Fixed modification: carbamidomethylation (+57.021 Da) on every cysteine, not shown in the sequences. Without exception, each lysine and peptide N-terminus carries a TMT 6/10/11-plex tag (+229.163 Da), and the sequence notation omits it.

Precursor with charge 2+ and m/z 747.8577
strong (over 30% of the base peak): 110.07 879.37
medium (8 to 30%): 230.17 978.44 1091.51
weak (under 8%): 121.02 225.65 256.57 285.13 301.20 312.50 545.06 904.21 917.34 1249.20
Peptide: ASCESDVLHFT [0.70]; else other [0.30]
Neutral mass: 1493.701 Da
Annotated peaks:
110.07: immonium H
230.17: cleaved tag
285.13: int HF
301.20: b1
879.37: b6
978.44: b7
1091.51: b8

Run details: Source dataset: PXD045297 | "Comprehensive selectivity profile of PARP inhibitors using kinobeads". Organism of origin: Homo sapiens. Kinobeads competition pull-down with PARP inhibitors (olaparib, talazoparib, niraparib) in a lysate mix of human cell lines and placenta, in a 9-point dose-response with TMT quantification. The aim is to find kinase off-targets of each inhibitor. Recorded for this sample: material: lysate mix of HEK293, K-562, HepG2 cells and placenta; method: kinobeads pull-down, TMT labelled. The protease here was trypsin.